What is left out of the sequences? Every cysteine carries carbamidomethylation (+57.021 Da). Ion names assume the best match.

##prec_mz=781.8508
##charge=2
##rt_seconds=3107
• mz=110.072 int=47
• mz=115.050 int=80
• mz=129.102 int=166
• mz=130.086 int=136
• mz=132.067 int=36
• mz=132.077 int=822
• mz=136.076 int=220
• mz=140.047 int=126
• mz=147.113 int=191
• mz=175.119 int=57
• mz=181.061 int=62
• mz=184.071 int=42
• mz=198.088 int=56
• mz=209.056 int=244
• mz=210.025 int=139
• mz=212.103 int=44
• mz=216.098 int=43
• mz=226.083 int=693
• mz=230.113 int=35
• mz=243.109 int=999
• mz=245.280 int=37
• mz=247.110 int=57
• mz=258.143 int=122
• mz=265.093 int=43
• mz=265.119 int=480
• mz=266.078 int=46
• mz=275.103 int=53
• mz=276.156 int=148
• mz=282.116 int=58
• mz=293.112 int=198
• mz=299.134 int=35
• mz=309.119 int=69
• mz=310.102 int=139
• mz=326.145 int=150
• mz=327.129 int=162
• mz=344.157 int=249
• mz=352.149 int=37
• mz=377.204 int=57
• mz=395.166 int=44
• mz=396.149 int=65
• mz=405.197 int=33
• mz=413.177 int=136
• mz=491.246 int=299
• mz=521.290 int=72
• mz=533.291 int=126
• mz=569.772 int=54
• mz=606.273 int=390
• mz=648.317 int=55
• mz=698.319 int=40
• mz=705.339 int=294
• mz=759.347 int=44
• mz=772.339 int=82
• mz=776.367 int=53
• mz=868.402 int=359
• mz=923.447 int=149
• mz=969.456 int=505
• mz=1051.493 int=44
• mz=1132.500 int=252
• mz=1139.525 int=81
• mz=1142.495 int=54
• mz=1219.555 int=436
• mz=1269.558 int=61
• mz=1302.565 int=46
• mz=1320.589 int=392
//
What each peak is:
- 147.113: y1
- 276.156: y2
- 377.204: y3
- 491.246: y4
- 606.273: y5
- 705.339: y6
- 868.402: y7
- 969.456: y8
- 1132.500: y9
- 1219.555: y10
- 1320.589: y11
- 243.109: b2
- 344.157: b3
- 129.102: y1-H2O
- 130.086: y1-NH3
- 258.143: y2-H2O
- 1302.565: y11-H2O
- 226.083: b2-NH3
- 326.145: b3-H2O
- 327.129: b3-NH3
- 413.177: b4-H2O
- 1269.558: b11-H2O
- 198.088: int. NT-H2O
- 212.103: int. QT-H2O
- 216.098: int. NT
- 230.113: int. QT
- 247.110: int. YT-H2O
- 265.119: int. YT
- 352.149: int. TSY
- 136.076: imm Y
Assignment: NQTSYTYVDNTEK (0.99)
Mods: none | Monoisotopic mass: 1561.6896 Da | Precursor mass error: -1.7 ppm | Explained intensity: 68% | Backbone bonds with an ion: 11 of 12 | Taxon: Nematostella vectensis | Precursor neutral mass: 1561.687 Da | Stretches of unproven order: N1-Q2

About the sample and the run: Source species: Nematostella vectensis. Proteins were cut into peptides with trypsin. The spectra come from Q Exactive, and fragmentation was by HCD.